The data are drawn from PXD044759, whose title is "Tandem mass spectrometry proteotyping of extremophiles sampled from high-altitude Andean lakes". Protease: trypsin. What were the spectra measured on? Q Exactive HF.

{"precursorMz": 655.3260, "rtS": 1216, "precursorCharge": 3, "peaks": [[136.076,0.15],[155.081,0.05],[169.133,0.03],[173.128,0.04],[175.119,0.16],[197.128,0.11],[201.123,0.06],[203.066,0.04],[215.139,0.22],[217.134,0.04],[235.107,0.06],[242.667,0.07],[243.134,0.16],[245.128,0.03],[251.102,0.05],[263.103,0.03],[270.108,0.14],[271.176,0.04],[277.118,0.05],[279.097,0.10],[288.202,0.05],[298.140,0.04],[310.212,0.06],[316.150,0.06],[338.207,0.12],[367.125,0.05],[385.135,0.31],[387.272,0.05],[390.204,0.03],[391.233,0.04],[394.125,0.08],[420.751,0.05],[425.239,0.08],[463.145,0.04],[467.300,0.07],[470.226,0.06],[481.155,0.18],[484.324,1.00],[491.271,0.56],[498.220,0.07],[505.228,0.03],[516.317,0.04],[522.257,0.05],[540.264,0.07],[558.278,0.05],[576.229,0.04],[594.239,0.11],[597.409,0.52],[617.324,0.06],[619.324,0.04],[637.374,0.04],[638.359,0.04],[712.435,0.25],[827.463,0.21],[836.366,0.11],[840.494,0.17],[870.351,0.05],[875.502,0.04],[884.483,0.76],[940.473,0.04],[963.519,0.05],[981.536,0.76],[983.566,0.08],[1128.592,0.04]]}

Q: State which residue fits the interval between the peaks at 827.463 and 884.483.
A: The peaks are 57.020 apart, matching glycine (G) with residue mass 57.021.

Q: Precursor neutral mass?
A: In daltons, 1962.956, from (m/z − 1.00728) × 3.

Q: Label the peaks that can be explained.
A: y1 +R = 175.119; y2 +I = 288.202; y3 +V = 387.272; y4 +P = 484.324; y4++ = 242.667; y5 +L = 597.409; y6 +D = 712.435; y7 +D = 827.463; y8 +G = 884.483; y9 +P = 981.536; y9++ = 491.271; b2 +EL = 243.134; b5 +LSD = 558.278; b7 +YD = 836.366; y2-NH3 = 271.176; y4-NH3 = 467.300; y9-H2O = 963.519; b3-H2O = 338.207; b4-H2O = 425.239; b5-H2O = 540.264; a2 = 215.139; int(PG) = 155.081; int(PV-CO) = 169.133; int(LS-CO) = 173.128; int(PV) = 197.128; int(LS) = 201.123; int(SD) = 203.066; int(FP-CO) = 217.134; int(DF-CO) = 235.107; int(FP) = 245.128; int(DY-CO) = 251.102; int(DF) = 263.103; int(PGD) = 270.108; int(DY) = 279.097; int(LSD-H2O) = 298.140; int(LPV) = 310.212; int(LSD) = 316.150; int(PGDD) = 385.135; int(DYD) = 394.125; int(SDYD) = 481.155; int(PGDDL) = 498.220; imm. Y = 136.076

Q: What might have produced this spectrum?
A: ELLSDYDFPGDDLPVIR
Certainty: 99%

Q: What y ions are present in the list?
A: y1, y2, y3, y4, y5, y6, y7, y8 and y9.